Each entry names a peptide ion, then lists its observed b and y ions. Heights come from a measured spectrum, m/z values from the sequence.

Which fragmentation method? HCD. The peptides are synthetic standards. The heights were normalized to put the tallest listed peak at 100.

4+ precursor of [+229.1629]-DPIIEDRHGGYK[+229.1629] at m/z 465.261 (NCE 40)
(345.1971 100) b1
(442.2499 73) b2
(555.3340 48) b3
(595.8094 44) y8 2+
(652.3514 36) y9 2+
(653.3820 26) y4
(376.2757 24) y1
(473.7747 21) y6 2+
(531.2881 20) y7 2+
(395.7241 12) y5 2+
(790.4409 12) y5
(539.3391 7) y2
(534.7980 4) b7 2+
(668.4180 4) b4
(708.8935 3) y10 2+
(660.3489 2) b10 2+

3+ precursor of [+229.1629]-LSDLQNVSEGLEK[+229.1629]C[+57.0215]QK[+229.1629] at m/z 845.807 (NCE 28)
(545.3132 100) b3
(660.8891 84) y7 2+
(996.0534 73) y13 2+
(511.3151 59) y4 2+
(343.2543 41) b1
(376.2757 41) y1
(768.9265 41) y9 2+
(818.4606 39) y10 2+
(1097.0829 25) y15 2+
(875.4821 23) y11 2+
(936.5276 23) b13 2+
(786.4559 20) b5
(658.3973 18) b4
(664.3650 18) y3
(900.4988 18) b6
(575.8364 14) y5 2+
(430.2863 11) b2
(504.3343 11) y2
(725.4104 11) y8 2+
(939.5114 11) y12 2+
(1080.5721 11) b15 2+
(1215.6418 9) b9
(999.5672 7) b7

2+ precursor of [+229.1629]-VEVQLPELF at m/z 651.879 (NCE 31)
(798.4922 100) b5
(685.4082 73) b4
(1024.5876 55) b7
(505.2657 14) y4
(557.3496 12) b3
(279.1703 10) y2
(458.2812 7) b2
(166.0863 6) y1
(329.2386 2) b1
(895.5450 2) b6
(1137.6716 2) b8

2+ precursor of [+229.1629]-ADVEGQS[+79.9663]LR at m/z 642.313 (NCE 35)
(175.1190 100) y1
(416.2343 88) b2
(288.2030 85) y2
(644.3453 67) b4
(515.3027 26) b3
(301.2073 24) b1
(701.3668 22) b5
(829.4253 18) b6

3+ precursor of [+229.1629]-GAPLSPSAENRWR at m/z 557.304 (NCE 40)
(358.2288 100) b2
(568.3656 42) b4
(175.1190 39) y1
(655.3976 27) b5
(316.1748 21) y4 2+
(656.8415 20) y11 2+
(508.2570 17) y8 2+
(287.1917 14) b1
(1015.5068 13) y8
(455.2816 11) b3
(361.1983 10) y2
(551.7731 9) y9 2+
(748.3964 6) b12 2+
(631.3423 5) y4
(918.4540 5) y7
(1102.5388 5) y9
(416.2146 3) y6 2+
(692.3600 3) y12 2+
(760.3849 3) y5
(517.2994 2) y3
(608.3151 2) y10 2+
(831.4220 2) y6
(910.5195 2) b8
(1039.5621 2) b9
(1215.6229 2) y10
(1312.6757 2) y11
(259.1533 1) y3 2+
(380.6961 1) y5 2+
(459.7307 1) y7 2+

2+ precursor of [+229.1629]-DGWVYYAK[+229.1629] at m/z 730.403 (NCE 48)
(588.2979 100) b3
(402.2186 86) b2
(345.1971 69) b1
(687.3663 45) b4
(376.2757 36) y1
(447.3128 29) y2
(610.3762 19) y3
(850.4297 15) b5
(773.4395 14) y4
(872.5079 3) y5
(1013.4930 2) b6